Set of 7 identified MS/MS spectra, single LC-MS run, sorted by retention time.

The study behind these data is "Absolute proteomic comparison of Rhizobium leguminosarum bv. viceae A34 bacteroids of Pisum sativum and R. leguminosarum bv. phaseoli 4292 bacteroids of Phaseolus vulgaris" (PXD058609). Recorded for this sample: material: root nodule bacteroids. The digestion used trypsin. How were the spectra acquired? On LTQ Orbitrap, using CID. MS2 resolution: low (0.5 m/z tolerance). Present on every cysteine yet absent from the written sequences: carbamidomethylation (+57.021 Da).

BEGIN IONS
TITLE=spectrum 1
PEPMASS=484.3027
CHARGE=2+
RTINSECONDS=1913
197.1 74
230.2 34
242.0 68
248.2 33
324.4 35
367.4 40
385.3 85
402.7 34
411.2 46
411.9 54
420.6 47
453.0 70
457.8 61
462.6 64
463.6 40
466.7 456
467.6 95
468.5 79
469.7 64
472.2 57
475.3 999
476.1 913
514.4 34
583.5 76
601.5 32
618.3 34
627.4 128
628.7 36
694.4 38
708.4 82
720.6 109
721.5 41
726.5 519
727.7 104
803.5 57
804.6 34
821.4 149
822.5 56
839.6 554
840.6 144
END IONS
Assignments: 248.2 -> y2, 385.3 -> y3, 514.4 -> y4, 627.4 -> y5, 726.5 -> y6, 839.6 -> y7, 583.5 -> b5, 720.6 -> b6, 821.4 -> b7, 230.2 -> y2-18, 367.4 -> y3-18, 708.4 -> y6-18, 324.4 -> b3-17, 803.5 -> b7-18, 475.3 -> precursor-18^2, 721.5 -> b6 iso1, 727.7 -> y6 iso1, 840.6 -> y7 iso1
Peptide call: KLVLEHTK - confident, 99%

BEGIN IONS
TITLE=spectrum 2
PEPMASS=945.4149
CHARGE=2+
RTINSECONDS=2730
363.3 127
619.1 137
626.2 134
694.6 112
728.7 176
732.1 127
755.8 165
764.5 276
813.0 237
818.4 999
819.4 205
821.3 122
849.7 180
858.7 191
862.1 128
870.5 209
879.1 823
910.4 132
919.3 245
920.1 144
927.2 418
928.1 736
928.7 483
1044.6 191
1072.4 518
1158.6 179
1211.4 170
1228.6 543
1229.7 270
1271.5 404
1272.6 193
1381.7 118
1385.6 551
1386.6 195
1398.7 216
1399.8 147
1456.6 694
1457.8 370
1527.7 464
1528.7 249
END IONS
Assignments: 363.3 -> y3, 619.1 -> y6, 732.1 -> y7, 1072.4 -> y10, 1228.6 -> y11, 1398.7 -> y13, 858.7 -> y16^2, 818.4 -> b8, 1044.6 -> b10, 1158.6 -> b11, 1271.5 -> b12, 1385.6 -> b13, 1456.6 -> b14, 1527.7 -> b15, 764.5 -> b15^2, 821.3 -> b16^2, 879.1 -> b17^2, 1381.7 -> y13-17, 819.4 -> b8 iso1, 1229.7 -> y11 iso1, 1272.6 -> b12 iso1, 1386.6 -> b13 iso1, 1399.8 -> y13 iso1, 1457.8 -> b14 iso1, 1528.7 -> b15 iso1
Peptide call: SSSDDGIRPENLNAANDD - confident, 99%

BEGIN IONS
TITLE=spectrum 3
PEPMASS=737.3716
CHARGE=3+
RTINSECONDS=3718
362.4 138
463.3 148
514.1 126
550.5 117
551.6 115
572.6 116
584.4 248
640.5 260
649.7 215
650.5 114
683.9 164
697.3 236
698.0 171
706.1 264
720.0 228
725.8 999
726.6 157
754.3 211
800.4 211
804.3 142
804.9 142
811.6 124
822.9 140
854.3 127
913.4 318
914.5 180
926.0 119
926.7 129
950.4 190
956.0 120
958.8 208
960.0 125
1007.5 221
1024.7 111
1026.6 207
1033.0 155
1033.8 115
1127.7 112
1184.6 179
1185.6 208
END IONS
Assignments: 463.3 -> y4, 697.3 -> y6, 1184.6 -> y11, 706.1 -> y13^2, 800.4 -> b8, 913.4 -> b9, 1026.6 -> b10, 514.1 -> b10^2, 1033.0 -> b20^2, 640.5 -> y12-18^2, 914.5 -> b9 iso1
Peptide call: AKDGTDVLILGSDNNFSTSQK - confident, 99%

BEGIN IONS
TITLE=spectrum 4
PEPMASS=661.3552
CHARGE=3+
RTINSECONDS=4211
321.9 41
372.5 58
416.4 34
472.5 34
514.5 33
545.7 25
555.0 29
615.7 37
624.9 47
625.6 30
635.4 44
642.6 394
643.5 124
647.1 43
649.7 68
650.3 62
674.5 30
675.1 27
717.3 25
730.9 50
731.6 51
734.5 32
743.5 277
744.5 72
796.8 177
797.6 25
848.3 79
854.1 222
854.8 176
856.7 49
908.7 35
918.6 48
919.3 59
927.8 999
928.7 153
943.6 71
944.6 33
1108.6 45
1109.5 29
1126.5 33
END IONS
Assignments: 416.4 -> y3, 642.6 -> y5, 321.9 -> y5^2, 743.5 -> y6, 372.5 -> y6^2, 856.7 -> y7, 943.6 -> y8, 472.5 -> y8^2, 624.9 -> y11^2, 674.5 -> y12^2, 730.9 -> y13^2, 796.8 -> y14^2, 854.1 -> y15^2, 927.8 -> y16^2, 635.4 -> b5, 734.5 -> b6, 908.7 -> b8, 1126.5 -> b10, 1108.6 -> b10-18, 643.5 -> y5 iso1, 744.5 -> y6 iso1, 944.6 -> y8 iso1, 1109.5 -> b10-18 iso1
Peptide call: KFDMIVSSMSITPERLK - confident, 99%

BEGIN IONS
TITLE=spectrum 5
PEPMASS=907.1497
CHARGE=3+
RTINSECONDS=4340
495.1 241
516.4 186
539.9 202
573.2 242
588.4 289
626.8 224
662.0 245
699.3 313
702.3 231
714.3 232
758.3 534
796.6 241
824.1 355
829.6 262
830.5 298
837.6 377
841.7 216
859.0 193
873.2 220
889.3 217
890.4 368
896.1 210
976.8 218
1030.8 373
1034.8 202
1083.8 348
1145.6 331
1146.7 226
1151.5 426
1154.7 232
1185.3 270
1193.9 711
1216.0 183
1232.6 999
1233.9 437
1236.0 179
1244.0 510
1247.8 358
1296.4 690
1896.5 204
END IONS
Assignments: 588.4 -> y5, 830.5 -> y7, 1145.6 -> y10, 573.2 -> y10^2, 1232.6 -> y11, 702.3 -> y13^2, 837.6 -> y16^2, 873.2 -> y17^2, 1193.9 -> y23^2, 1146.7 -> y10 iso1
Peptide call: AYVDNGNKLAAEAGLSDLSLEDVVKK - fairly confident, 90%

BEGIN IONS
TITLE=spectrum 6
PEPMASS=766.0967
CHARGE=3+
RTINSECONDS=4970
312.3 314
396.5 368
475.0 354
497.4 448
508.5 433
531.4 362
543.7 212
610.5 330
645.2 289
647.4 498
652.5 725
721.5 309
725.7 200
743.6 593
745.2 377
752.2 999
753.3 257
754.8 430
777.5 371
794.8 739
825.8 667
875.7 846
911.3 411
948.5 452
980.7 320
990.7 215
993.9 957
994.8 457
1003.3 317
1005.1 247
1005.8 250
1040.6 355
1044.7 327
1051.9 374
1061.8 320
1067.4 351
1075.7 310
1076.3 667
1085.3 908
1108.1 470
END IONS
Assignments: 993.9 -> y9, 752.2 -> y15^2, 825.8 -> y16^2, 647.4 -> b6, 794.8 -> b7, 475.0 -> b9^2, 1061.8 -> b10, 1075.7 -> b21^2, 531.4 -> b10^2 or b5-17, 652.5 -> y6 or b13^2, 948.5 -> b18^2 or b9, 994.8 -> y9 iso1
Peptide call: KFNSAVFPGLQGGPLMHIIAAK - fairly confident, 90%

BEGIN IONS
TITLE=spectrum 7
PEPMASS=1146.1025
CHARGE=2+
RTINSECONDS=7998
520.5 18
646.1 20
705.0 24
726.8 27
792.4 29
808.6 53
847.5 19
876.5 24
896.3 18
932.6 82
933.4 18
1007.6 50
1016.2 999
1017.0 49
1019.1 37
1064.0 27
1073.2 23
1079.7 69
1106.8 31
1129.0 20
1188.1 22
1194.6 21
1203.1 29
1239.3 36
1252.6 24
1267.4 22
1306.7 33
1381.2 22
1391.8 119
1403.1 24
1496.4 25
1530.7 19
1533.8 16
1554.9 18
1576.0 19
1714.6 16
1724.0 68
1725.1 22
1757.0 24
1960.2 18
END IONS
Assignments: 932.6 -> y7, 1079.7 -> y8, 1724.0 -> y14, 1016.2 -> y17^2, 792.4 -> b7-18, 1194.6 -> b11-18, 1725.1 -> y14 iso1
Peptide call: M(ox)LPPILETTSLFGNELWWK - fairly confident, 90%